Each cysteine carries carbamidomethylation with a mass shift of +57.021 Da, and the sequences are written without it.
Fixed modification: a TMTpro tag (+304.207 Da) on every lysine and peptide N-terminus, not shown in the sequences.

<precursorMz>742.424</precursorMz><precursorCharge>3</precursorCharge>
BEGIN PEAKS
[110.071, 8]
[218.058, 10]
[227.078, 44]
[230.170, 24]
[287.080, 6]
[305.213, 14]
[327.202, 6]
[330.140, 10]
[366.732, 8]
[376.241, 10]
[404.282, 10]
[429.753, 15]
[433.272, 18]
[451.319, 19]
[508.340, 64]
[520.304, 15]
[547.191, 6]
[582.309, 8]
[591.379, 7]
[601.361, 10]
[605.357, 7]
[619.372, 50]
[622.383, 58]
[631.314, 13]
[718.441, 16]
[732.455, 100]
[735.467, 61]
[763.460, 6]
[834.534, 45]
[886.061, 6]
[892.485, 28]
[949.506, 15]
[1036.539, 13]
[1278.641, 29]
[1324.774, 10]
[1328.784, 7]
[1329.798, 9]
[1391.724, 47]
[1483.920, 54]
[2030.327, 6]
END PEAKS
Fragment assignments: 218.058: internal CG, 305.213: whole tag, 327.202: internal NIV, 330.140: internal SQN, 433.272: b1, 451.319: y1, 508.340: y2, 520.304: b2, 591.379: a3, 601.361: b3-H2O, 605.357: y3-NH3, 619.372: b3, 622.383: y3, 718.441: y4-NH3, 732.455: b4, 735.467: y4, 834.534: y5, 892.485: b5, 949.506: b6, 1036.539: b7, 1278.641: b9, 1391.724: b10
Best candidate: QSVLCGSQNIVLNGK - 0.99
Elemental formula: C83[13C]14H167N23[15N]4O29S
Calculated monoisotopic mass: 2224.2495 Da
Intensity explained: 72%
Neutral mass: 2224.250 Da
Stretches of unproven order: Q8-N9

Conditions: Species sampled: Rattus norvegicus. Sample details: material: primary neurons. Protein cleavage by trypsin. For these measurements the instrument was Orbitrap Exploris 480. Fragment peaks have been charge-reduced to 1+ wherever their charge could be determined.